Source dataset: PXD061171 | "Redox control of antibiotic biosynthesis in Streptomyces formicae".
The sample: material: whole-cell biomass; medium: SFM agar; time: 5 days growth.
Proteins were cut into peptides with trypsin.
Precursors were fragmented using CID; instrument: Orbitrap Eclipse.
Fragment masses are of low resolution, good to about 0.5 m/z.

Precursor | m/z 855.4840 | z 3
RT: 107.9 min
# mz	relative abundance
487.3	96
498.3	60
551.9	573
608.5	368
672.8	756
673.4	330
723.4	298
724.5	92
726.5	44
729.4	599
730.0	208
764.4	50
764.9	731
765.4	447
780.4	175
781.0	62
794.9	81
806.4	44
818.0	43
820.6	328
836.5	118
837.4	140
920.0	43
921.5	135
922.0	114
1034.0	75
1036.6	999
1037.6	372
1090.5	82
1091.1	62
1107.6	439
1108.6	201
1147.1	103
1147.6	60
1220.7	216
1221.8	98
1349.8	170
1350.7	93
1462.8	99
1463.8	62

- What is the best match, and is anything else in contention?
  {"[+304.2071]-FGVDLHEIEIAPNVLDLLPR": "99%"}

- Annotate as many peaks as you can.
  487.3 → b6^2+
498.3 → y4
551.9 → b7^2+
608.5 → b8^2+ or b3
672.8 → b9^2+
723.4 → b4
724.5 → b4 13C
726.5 → y6
729.4 → b10^2+
764.9 → b11^2+
836.5 → b5
920.0 → b14^2+
922.0 → y16^2+
1034.0 → b16^2+
1036.6 → y9
1037.6 → y9 13C
1090.5 → b17^2+
1107.6 → y10
1108.6 → y10 13C
1147.1 → b18^2+
1220.7 → y11
1221.8 → y11 13C
1349.8 → y12
1350.7 → y12 13C
1462.8 → y13
1463.8 → y13 13C

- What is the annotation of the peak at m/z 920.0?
  The signal at m/z 920.0 is annotated b14^2+: the first 14 residues (FGVDLHEIEIAPNV), charge 2+.

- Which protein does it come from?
  asparagine synthase (glutamine-hydrolyzing) (KY5_0162c, A0A291Q0G2), residues 315 to 334.

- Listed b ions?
  b4, b5, b6, b7, b9, b10, b11, b14, b16, b17 and b18.